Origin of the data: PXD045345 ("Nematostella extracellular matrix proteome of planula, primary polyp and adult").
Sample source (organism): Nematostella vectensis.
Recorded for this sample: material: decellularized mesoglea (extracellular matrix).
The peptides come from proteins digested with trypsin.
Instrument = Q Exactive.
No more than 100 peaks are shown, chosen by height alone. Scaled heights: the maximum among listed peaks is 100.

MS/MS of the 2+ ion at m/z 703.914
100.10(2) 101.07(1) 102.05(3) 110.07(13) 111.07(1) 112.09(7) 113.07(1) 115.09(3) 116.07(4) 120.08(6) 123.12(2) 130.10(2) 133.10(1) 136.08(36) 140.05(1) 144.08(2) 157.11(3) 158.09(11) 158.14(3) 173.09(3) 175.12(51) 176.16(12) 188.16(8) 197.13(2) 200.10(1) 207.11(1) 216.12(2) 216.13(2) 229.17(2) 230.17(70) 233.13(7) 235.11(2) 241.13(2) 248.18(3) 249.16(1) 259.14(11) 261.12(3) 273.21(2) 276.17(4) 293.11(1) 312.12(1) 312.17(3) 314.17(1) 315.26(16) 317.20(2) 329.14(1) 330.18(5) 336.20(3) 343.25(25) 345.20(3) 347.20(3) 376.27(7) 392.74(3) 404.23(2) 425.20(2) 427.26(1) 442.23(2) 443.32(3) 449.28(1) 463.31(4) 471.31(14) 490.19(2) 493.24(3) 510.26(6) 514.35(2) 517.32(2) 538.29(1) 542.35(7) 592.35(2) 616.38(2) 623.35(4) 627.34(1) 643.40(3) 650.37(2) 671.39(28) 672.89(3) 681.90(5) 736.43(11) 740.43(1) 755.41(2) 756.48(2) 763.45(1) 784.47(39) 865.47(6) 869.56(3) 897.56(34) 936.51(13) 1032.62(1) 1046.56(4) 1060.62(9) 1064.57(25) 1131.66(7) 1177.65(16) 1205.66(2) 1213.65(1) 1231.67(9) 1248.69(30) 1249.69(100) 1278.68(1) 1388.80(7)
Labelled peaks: y1 = 175.12 | y2 = 276.17 | y3 = 347.20 | y4 = 510.26 | y5 = 623.35 | y6 = 736.43 | y7 = 865.47 | y8 = 936.51 | y9 = 1064.57 | b1 = 343.25 | b2 = 471.31 | b3 = 542.35 | b4 = 671.39 | b5 = 784.47 | b6 = 897.56 | b7 = 1060.62 | b8 = 1131.66 | y1-H2O = 157.11 | y1-NH3 = 158.09 | y2-NH3 = 259.14 | y3-NH3 = 330.18 | y4-NH3 = 493.24 | y9-H2O = 1046.56 | a1 = 315.26 | a2 = 443.32 | a3 = 514.35 | a4 = 643.40 | a5 = 756.48 | a6 = 869.56 | a7 = 1032.62 | int AT = 173.09 | int QA = 200.10 | int YA-CO = 207.11 | int YA = 235.11 | int AEL = 314.17 | int QAE = 329.14 | int AELL = 427.26 | int QAEL = 442.23 | Q immonium = 101.07 | E immonium = 102.05 | R-NH3 immonium = 112.09 | Y immonium = 136.08 | tag ion = 230.17
Interpretation: [TMT6plex]-LQAELLYATR
Probability correct: 0.99
Mods: a TMT 6/10/11-plex tag on the N-terminus; Intensity explained: 61%; Bonds covered: 9 of 9; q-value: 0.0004; Source protein: Sestrin (NEMVEDRAFT_v1g188161, A7SCG7); Protein positions: 527-536; Taxon: Nematostella vectensis; Measured neutral mass: 1405.813 Da